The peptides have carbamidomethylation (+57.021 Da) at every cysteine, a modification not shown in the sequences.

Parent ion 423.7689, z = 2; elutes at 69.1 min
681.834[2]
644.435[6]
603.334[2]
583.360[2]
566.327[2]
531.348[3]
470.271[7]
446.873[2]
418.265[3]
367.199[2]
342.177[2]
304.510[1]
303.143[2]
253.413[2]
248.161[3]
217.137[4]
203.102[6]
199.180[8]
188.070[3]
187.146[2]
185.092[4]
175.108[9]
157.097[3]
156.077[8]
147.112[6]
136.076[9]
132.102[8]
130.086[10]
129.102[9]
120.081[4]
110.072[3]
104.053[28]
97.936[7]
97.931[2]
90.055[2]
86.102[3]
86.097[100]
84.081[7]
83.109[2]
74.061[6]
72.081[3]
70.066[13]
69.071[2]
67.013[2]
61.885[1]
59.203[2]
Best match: TTLLGLTK
Confidence in the match: very high, 99%
PTMs: none
Chemical formula: C38H71N9O12
Theoretical neutral mass: 845.5222 Da
Precursor mass error: +1.2 ppm
Explained intensity: 54%
Bond coverage: 5 of 7
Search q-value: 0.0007
Protein match: Dehydrogenase/reductase SDR family member 4 (NEMVEDRAFT_v1g130952, A7STD1)
Residues: 168-175
Protein's organism: Nematostella vectensis
Neutral mass: 845.523 Da
Annotation: 74.061 a1+; 84.081 K-NH3 immonium; 86.097 L/I immonium; 129.102 y1-H2O+; 130.086 y1-NH3+; 147.112 y1+; 175.108 a2+; 185.092 b2-H2O+; 203.102 b2+; 248.161 y2+; 418.265 y4+; 531.348 y5+; 644.435 y6+

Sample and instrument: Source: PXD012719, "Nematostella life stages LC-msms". Derived from Nematostella vectensis. The proteins were cleaved with trypsin. The peptide ions were fragmented by HCD; the mass spectrometer was Q Exactive.